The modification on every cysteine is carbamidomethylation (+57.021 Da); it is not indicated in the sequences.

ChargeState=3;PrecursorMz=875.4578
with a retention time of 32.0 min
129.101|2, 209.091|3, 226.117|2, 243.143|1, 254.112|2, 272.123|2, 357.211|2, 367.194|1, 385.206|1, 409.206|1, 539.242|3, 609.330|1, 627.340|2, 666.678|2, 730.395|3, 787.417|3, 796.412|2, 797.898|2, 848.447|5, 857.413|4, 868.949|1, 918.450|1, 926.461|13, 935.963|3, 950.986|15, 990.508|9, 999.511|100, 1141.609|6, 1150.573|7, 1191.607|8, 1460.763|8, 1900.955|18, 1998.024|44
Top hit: NKPSSIPPVDEYRPPVPLVNYDK, strong
Monoisotopic mass: 2623.3646 Da
Matched intensity: 84%
Cleavages seen: 7 of 22
What each peak is: {"129.101": "y1-H2O", "226.117": "b2-NH3", "243.143": "b2", "254.112": "internal PSS-H2O", "272.123": "internal PSS", "367.194": "y6-H2O(2+)", "385.206": "internal PSSI", "409.206": "internal PPVD", "539.242": "y4", "609.330": "b6-H2O", "627.340": "b6", "848.447": "y7", "950.986": "y16(2+)", "990.508": "y17-H2O(2+)", "999.511": "y17(2+)", "1141.609": "y10", "1191.607": "y21(2+)", "1460.763": "y12", "1900.955": "y16", "1998.024": "y17"}

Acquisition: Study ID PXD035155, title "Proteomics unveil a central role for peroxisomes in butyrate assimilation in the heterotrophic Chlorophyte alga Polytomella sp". Source species: Polytomella sp. SAG 198.80. The sample: strain: SAG 198.80; material: cells; medium: HAP medium with acetate (1 gC/L); time: exponential growth phase. The digest was prepared with trypsin. The measurements were made on Q Exactive HF.